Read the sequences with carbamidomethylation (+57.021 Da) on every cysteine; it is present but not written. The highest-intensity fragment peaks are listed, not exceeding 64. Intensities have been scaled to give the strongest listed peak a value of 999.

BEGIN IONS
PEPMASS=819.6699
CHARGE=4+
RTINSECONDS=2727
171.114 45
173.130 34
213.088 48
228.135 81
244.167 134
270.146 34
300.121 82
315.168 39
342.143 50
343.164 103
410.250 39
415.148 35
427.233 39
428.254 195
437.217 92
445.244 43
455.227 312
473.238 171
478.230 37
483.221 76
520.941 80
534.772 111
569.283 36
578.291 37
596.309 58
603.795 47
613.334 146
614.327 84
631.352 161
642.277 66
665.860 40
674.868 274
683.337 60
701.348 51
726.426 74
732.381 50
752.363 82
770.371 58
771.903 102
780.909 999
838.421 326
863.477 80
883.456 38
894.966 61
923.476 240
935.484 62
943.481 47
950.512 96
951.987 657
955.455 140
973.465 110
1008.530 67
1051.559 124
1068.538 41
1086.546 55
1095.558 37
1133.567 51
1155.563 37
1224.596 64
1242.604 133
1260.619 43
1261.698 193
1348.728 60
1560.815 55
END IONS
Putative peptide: LGGSGTPGTSGTLSSLGGLDPDSPITSHLGQPSPK
Confidence: 99%
Alternative assignments: none found
Modified residues: none
Precursor error: +5.7 ppm
Measured neutral mass: 3274.650 Da
Stretches of unproven order: L1-G2, G5-T6, P7-T12, P24-I25, G30-Q31, P32-S33, P34-K35
Identified fragments:
* 171.114 = b2
* 213.088 = int DP
* 228.135 = b3
* 244.167 = y2
* 270.146 = y5-NH3(2+)
* 300.121 = int PDS
* 315.168 = b4
* 343.164 = int SGTP
* 415.148 = int DPDS
* 428.254 = y4
* 445.244 = a6
* 455.227 = b6-H2O
* 473.238 = b6
* 520.941 = y15(3+)
* 596.309 = y6-NH3
* 613.334 = y6
* 631.352 = y12(2+)
* 665.860 = y13-H2O(2+)
* 674.868 = y13(2+)
* 726.426 = y7
* 732.381 = y14(2+)
* 771.903 = y15-H2O(2+)
* 780.909 = y15(2+)
* 838.421 = y16(2+)
* 863.477 = y8
* 894.966 = y17(2+)
* 923.476 = y18(2+)
* 943.481 = y19-NH3(2+)
* 950.512 = y9
* 951.987 = y19(2+)
* 955.455 = b12-H2O
* 973.465 = b12
* 1008.530 = y20(2+)
* 1051.559 = y10
* 1068.538 = b13-H2O
* 1086.546 = b13
* 1095.558 = y22(2+)
* 1155.563 = b14-H2O
* 1242.604 = b15-H2O
* 1260.619 = b15
* 1261.698 = y12
* 1348.728 = y13
* 1560.815 = y15

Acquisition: The specimen is from Homo sapiens. Digestion enzyme: trypsin. Dissociation method: HCD.